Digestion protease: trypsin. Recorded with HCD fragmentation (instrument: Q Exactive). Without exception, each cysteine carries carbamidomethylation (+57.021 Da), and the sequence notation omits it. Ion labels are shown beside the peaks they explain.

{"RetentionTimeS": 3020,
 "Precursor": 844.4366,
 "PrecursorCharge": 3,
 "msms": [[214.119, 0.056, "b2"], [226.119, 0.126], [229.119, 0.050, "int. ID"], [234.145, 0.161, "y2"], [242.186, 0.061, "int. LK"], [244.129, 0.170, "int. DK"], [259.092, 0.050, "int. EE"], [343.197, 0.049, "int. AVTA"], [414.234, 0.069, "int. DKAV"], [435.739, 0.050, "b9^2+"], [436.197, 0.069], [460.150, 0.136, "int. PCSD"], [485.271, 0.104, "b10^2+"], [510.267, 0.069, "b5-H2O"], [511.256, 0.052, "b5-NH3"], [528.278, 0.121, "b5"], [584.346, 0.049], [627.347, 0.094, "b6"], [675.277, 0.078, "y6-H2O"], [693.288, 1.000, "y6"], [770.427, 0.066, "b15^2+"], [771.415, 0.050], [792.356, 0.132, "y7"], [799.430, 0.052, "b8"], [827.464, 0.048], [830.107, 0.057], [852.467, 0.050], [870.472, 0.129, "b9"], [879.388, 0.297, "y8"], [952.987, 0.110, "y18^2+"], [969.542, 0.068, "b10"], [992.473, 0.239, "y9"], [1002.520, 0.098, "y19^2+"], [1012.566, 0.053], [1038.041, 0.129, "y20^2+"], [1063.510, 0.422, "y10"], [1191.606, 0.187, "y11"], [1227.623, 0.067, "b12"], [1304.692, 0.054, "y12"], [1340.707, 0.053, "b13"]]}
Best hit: [Carbamyl]-GIDKAVTAAVEELKALSVPCSDSK
Estimated confidence: 0.85
Alternative assignments: none found
PTMs: carbamylation on the N-terminus | Theoretical neutral mass: 2530.2949 Da | Precursor mass error: -2.7 ppm | Bonds covered: 15 of 23 | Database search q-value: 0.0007 | Neutral mass: 2530.288 Da | Order not fixed by the main ion series: G1-I2, D3-K4, T7-A8, P19-D22, S23-K24